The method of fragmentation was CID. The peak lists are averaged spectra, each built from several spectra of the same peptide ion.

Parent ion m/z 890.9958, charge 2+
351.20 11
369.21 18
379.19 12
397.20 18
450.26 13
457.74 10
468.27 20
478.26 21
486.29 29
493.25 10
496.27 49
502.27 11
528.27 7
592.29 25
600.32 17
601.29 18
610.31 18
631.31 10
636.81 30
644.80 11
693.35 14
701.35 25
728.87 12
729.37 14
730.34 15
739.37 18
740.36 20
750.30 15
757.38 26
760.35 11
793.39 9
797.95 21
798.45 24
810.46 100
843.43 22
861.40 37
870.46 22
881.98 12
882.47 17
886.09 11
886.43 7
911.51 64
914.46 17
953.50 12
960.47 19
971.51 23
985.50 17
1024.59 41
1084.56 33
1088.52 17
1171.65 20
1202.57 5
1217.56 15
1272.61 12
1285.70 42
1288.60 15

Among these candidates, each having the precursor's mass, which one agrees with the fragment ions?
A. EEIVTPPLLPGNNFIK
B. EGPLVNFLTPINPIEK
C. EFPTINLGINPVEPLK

B

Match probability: 0.99
Assignments:
m/z 369.21: a4
m/z 379.19: b4-H2O
m/z 397.20: b4
m/z 468.27: y4-H2O
m/z 478.26: b5-H2O
m/z 486.29: y4
m/z 496.27: b5
m/z 600.32: y5
m/z 610.31: b6
m/z 739.37: b7-H2O
m/z 740.36: b7-NH3
m/z 757.38: b7
m/z 797.95: y14^2+
m/z 798.45: y14^2+ 13C
m/z 810.46: y7
m/z 870.46: b8
m/z 881.98: parent-H2O^2+
m/z 882.47: parent-NH3^2+
m/z 911.51: y8
m/z 953.50: b9-H2O
m/z 971.51: b9
m/z 1024.59: y9
m/z 1171.65: y10
m/z 1285.70: y11